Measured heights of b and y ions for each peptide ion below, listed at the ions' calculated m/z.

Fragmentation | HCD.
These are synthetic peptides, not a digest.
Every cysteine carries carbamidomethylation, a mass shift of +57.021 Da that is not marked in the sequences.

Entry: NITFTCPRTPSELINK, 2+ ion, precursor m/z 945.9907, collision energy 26
147.113; 109 [y1] | 228.134; 395 [b2] | 261.156; 999 [y2] | 329.182; 56 [b3] |
374.240; 267 [y3] | 487.324; 291 [y4] | 577.298; 199 [b5] | 702.832; 184 [b12(2+)] |
708.369; 107 [y12(2+)] | 759.375; 443 [b13(2+)] | 781.903; 268 [y13(2+)] | 800.451; 72 [y7] |
815.917; 68 [b14(2+)] | 832.427; 871 [y14(2+)] | 872.938; 201 [b15(2+)] | 1091.530; 162 [b9] |
1154.653; 361 [y10] | 1314.683; 200 [y11] | 1404.658; 255 [b12] | 1415.731; 76 [y12] |
1517.742; 224 [b13] | 1562.800; 82 [y13] | 1630.826; 293 [b14] | 1663.847; 94 [y14]

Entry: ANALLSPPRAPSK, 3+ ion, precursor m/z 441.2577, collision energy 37
147.113; 123 [y1] | 186.087; 798 [b2] | 234.145; 49 [y2] | 257.124; 250 [b3] |
328.198; 87 [y6(2+)] | 331.198; 52 [y3] | 370.208; 8 [b4] | 376.724; 999 [y7(2+)] |
402.235; 51 [y4] | 420.240; 322 [y8(2+)] | 476.782; 44 [y9(2+)] | 533.324; 8 [y10(2+)] |
558.336; 61 [y5] | 588.330; 71 [b12(2+)] | 655.389; 791 [y6] | 752.441; 856 [y7] |
839.473; 610 [y8] | 952.557; 155 [y9]

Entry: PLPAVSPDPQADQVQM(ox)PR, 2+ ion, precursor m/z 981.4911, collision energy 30
211.144; 290 [b2] | 272.172; 163 [y2] | 308.197; 96 [b3] | 379.234; 374 [b4] |
419.207; 69 [y3] | 478.302; 225 [b5] | 547.266; 63 [y4] | 565.334; 219 [b6] |
593.288; 381 [y10(2+)] | 646.334; 30 [y5] | 699.328; 277 [y12(2+)] | 742.844; 249 [y13(2+)] |
774.393; 232 [y6] | 777.414; 57 [b8] | 792.378; 29 [y14(2+)] | 876.423; 894 [y16(2+)] |
889.420; 89 [y7] | 932.965; 27 [y17(2+)] | 960.457; 132 [y8] | 1088.515; 22 [y9] |
1185.568; 999 [y10] | 1300.595; 85 [y11] | 1397.648; 657 [y12] | 1484.680; 448 [y13] |
1583.748; 75 [y14]

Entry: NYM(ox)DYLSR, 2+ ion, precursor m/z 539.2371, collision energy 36
175.119; 310 [y1] | 262.151; 397 [y2] | 278.114; 116 [b2] | 375.235; 305 [y3] |
538.298; 742 [y4] | 653.325; 999 [y5] | 800.361; 379 [y6]

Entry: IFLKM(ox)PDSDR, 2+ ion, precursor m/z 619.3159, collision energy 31
175.119; 364 [y1] | 261.160; 767 [b2] | 374.244; 81 [b3] | 377.178; 207 [y3] |
432.698; 372 [y7(2+)] | 489.240; 321 [y8(2+)] | 562.774; 264 [y9(2+)] | 589.258; 999 [y5] |
649.374; 111 [b5] | 736.293; 624 [y6] | 864.388; 267 [y7] | 977.472; 284 [y8]

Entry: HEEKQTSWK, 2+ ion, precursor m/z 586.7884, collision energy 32
147.113; 999 [y1] | 267.109; 536 [b2] | 333.192; 229 [y2] | 396.151; 75 [b3] |
420.224; 97 [y3] | 513.736; 119 [b8(2+)] | 521.272; 134 [y4] | 649.330; 101 [y5] |
777.425; 111 [y6] | 906.468; 405 [y7] | 1026.464; 238 [b8] | 1035.510; 425 [y8]

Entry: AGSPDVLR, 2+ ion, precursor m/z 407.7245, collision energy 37
129.066; 253 [b2] | 175.119; 488 [y1] | 216.098; 69 [b3] | 288.203; 220 [y2] |
300.179; 418 [y5(2+)] | 387.271; 827 [y3] | 502.298; 999 [y4] | 599.351; 568 [y5] |
686.383; 66 [y6] | 743.405; 123 [y7]

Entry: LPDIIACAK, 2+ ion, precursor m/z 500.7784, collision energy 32
147.113; 37 [y1] | 211.144; 61 [b2] | 218.150; 44 [y2] | 326.171; 267 [b3] |
338.197; 4 [y6(2+)] | 378.181; 124 [y3] | 439.255; 63 [b4] | 444.236; 999 [y8(2+)] |
449.218; 325 [y4] | 562.302; 393 [y5] | 675.386; 328 [y6] | 790.413; 566 [y7] |
887.466; 257 [y8]

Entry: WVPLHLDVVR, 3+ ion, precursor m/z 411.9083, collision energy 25
175.119; 37 [y1] | 187.132; 8 [y3(2+)] | 274.187; 14 [y2] | 286.155; 80 [b2] |
301.187; 5 [y5(2+)] | 369.716; 577 [y6(2+)] | 373.256; 69 [y3] | 383.208; 1 [b3] |
426.259; 124 [y7(2+)] | 474.785; 999 [y8(2+)] | 488.283; 138 [y4] | 496.292; 1 [b4] |
524.319; 207 [y9(2+)] | 530.303; 1 [b9(2+)] | 601.367; 205 [y5] | 633.351; 1 [b5] |
738.426; 158 [y6] | 851.510; 38 [y7] | 948.562; 5 [y8]

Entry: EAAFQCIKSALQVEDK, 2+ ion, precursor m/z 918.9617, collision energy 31
147.113; 437 [y1] | 201.087; 420 [b2] | 262.140; 999 [y2] | 272.124; 857 [b3] |
391.182; 714 [y3] | 419.193; 238 [b4] | 490.251; 671 [y4] | 518.250; 25 [b9(2+)] |
547.251; 167 [b5] | 553.769; 33 [b10(2+)] | 618.309; 323 [y5] | 645.840; 131 [y11(2+)] |
674.340; 39 [b12(2+)] | 707.282; 200 [b6] | 709.869; 184 [y12(2+)] | 723.874; 29 [b13(2+)] |
731.393; 288 [y6] | 783.403; 445 [y13(2+)] | 802.430; 310 [y7] | 818.922; 392 [y14(2+)] |
820.366; 174 [b7] | 845.909; 30 [b15(2+)] | 854.440; 171 [y15(2+)] | 889.463; 799 [y8] |
948.461; 78 [b8] | 1017.557; 818 [y9] | 1035.493; 92 [b9] | 1106.530; 118 [b10] |
1130.642; 368 [y10] | 1219.614; 161 [b11] | 1290.672; 583 [y11] | 1347.673; 90 [b12] |
1418.731; 257 [y12] | 1446.741; 65 [b13] | 1565.799; 84 [y13] | 1575.784; 52 [b14] |
1636.836; 28 [y14] | 1690.811; 65 [b15]

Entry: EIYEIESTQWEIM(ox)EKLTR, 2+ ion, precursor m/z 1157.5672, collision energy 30
175.119; 125 [y1] | 243.134; 588 [b2] | 276.167; 190 [y2] | 389.251; 275 [y3] |
406.197; 630 [b3] | 517.346; 229 [y4] | 535.240; 999 [b4] | 611.318; 25 [y9(2+)] |
646.388; 138 [y5] | 648.324; 209 [b5] | 725.872; 23 [y11(2+)] | 769.388; 91 [y12(2+)] |
777.367; 160 [b6] | 793.424; 248 [y6] | 833.909; 64 [y13(2+)] | 864.399; 35 [b7] |
890.451; 95 [y14(2+)] | 906.508; 225 [y7] | 954.972; 28 [y15(2+)] | 965.446; 29 [b8] |
1035.550; 286 [y8] | 1036.504; 231 [y16(2+)] | 1221.630; 384 [y9] | 1349.688; 212 [y10] |
1450.736; 172 [y11] | 1537.768; 262 [y12] | 1666.811; 189 [y13] | 1779.895; 32 [y14]

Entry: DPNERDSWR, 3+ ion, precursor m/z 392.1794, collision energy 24
175.119; 73 [y1] | 213.087; 40 [b2] | 224.619; 19 [y3(2+)] | 306.640; 9 [b5(2+)] |
360.183; 91 [y5(2+)] | 361.198; 116 [y2] | 424.704; 181 [y6(2+)] | 448.230; 81 [y3] |
481.726; 999 [y7(2+)] | 530.252; 358 [y8(2+)] | 563.257; 40 [y4]

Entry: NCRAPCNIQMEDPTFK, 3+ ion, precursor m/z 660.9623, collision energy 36
147.113; 182 [y1] | 216.095; 29 [b3(2+)] | 275.081; 55 [b2] | 294.181; 236 [y2] |
300.140; 39 [b5(2+)] | 380.155; 94 [b6(2+)] | 395.229; 127 [y3] | 431.182; 222 [b3] |
437.176; 99 [b7(2+)] | 492.282; 999 [y4] | 493.718; 79 [b8(2+)] | 502.219; 277 [b4] |
599.272; 92 [b5] | 607.309; 104 [y5] | 736.351; 132 [y6] | 759.302; 253 [b6] |
867.392; 330 [y7] | 873.345; 590 [b7] | 986.430; 96 [b8] | 995.450; 165 [y8]

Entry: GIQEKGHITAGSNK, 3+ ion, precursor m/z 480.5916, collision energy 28
147.113; 197 [y1] | 171.113; 332 [b2] | 261.156; 98 [y2] | 299.171; 89 [b3] |
345.693; 59 [y7(2+)] | 375.698; 326 [b7(2+)] | 405.209; 141 [y4] | 428.214; 66 [b4] |
432.240; 235 [b8(2+)] | 442.733; 80 [y9(2+)] | 476.246; 352 [y5] | 506.780; 214 [y10(2+)] |
571.302; 362 [y11(2+)] | 577.294; 962 [y6] | 635.331; 999 [y12(2+)] | 690.378; 214 [y7] |
750.389; 446 [b7] | 884.458; 99 [y9]